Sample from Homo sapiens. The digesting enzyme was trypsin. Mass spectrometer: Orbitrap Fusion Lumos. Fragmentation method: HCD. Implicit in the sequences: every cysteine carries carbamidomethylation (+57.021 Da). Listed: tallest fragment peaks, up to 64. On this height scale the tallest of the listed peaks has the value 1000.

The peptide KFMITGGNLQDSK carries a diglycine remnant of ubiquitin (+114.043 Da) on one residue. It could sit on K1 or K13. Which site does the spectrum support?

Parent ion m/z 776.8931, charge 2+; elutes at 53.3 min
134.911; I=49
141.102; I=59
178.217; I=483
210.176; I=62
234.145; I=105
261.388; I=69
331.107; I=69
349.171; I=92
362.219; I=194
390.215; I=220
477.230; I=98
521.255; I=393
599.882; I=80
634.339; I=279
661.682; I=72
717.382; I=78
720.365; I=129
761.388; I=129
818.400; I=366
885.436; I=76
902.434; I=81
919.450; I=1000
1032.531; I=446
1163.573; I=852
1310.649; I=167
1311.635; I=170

A fit to y9 at 919.450, y10 at 1032.531 and y11 at 1163.573 is obtained with K1 and not with K13. It sits on K1: K(gg)FMITGGNLQDSK.

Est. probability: 99%
Peak assignments: 234.145 (y2 +SK), 349.171 (y3 +D), 477.230 (y4 +Q), 761.388 (y7 +GNL), 818.400 (y8 +G), 919.450 (y9 +T), 1032.531 (y10 +I), 1163.573 (y11 +M), 1310.649 (y12 +F), 390.215 (b2 +K(gg)F), 521.255 (b3 +M), 634.339 (b4 +I), 717.382 (b5-H2O), 362.219 (a2)